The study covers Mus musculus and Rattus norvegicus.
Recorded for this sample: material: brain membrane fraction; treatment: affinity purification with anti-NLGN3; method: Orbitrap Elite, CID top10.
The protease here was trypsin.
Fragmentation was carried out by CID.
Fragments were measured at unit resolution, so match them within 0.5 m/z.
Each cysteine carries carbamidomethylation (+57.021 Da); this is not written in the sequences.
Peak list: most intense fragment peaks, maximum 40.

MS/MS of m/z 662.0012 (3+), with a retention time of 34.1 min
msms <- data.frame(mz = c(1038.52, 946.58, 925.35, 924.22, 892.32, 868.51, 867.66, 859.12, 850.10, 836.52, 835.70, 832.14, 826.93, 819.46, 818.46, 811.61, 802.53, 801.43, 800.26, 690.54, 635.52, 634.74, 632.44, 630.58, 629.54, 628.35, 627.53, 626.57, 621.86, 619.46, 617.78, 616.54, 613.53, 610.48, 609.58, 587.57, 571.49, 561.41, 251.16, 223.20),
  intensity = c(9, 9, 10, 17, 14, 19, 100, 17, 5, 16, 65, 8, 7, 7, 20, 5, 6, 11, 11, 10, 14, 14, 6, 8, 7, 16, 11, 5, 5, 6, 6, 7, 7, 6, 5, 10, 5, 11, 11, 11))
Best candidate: HIANM[Oxidation]VENLKQEAQNTK - 99%
Formula: C82H138N26O29S
Monoisotopic mass: 1982.9844 Da
Error: -1.3 ppm
Matched intensity: 48%
Bond coverage: 9 of 16
Measured neutral mass: 1982.982 Da
Marked peaks:
223.20 → a2
251.16 → b2
561.41 → y5
587.57 → y10^2+
613.53 → b16^3+
616.54 → y16^3+
690.54 → y6
801.43 → y7-NH3
802.53 → y7-NH3 isotope
811.61 → b7
818.46 → y7
819.46 → y7 isotope
832.14 → y14^2+
867.66 → y15^2+
924.22 → y16^2+
946.58 → y8
1038.52 → b9